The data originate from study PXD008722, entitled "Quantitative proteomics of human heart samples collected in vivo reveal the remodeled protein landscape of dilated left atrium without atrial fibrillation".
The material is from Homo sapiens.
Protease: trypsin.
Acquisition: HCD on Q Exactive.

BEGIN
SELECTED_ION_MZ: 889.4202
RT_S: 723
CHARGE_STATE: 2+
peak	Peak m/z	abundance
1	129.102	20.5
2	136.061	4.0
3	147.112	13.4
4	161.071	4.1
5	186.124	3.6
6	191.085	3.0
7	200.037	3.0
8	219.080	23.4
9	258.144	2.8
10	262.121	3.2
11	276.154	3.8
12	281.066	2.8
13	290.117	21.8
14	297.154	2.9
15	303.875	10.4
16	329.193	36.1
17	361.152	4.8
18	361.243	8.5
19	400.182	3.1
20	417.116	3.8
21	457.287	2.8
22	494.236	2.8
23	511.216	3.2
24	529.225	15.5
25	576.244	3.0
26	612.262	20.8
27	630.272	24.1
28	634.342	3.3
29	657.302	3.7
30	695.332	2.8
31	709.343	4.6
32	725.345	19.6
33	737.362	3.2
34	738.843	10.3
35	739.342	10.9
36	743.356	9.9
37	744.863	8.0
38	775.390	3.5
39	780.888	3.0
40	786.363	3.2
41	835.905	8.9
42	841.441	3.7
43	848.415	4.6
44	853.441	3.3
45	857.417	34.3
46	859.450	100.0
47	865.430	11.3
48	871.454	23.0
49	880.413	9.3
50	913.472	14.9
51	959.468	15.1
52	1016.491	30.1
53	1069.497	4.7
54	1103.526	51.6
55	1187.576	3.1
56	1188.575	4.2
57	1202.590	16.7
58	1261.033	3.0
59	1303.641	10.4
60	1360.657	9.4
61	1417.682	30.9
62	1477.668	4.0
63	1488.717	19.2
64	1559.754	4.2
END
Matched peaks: 329.193 y3 | 457.287 y4 | 775.390 y7 | 959.468 y9 | 1016.491 y10 | 1103.526 y11 | 1202.590 y12 | 1303.641 y13 | 1360.657 y14 | 1417.682 y15 | 709.343 y15^2 | 1488.717 y16 | 744.863 y16^2 | 1559.754 y17 | 219.080 b2 | 290.117 b3 | 361.152 b4 | 576.244 b7 | 297.154 b4-64 | 657.302 b8-18 | 191.085 a2 | 262.121 a3 | 857.417 parent-64^2 | 880.413 parent-18^2 | 258.144 internal GTV
Ranked matches:
* M(+15.99)AAAGGTVSGPSSAC(+57.02)KPGR - almost certain, 99%
Formula: C70H120N24O26S2 | Monoisotopic mass: 1776.8247 Da | Matched intensity: 47% | Cleavages seen: 12 of 18 | Source protein: E3 ubiquitin-protein ligase HECTD1 (HECTD1, Q9ULT8) | Residues: 240-258 | Protein's organism: Homo sapiens | Neutral mass: 1776.826 Da | Order taken from the database: M1-A2, P11-S12, S13-C15, P17-R19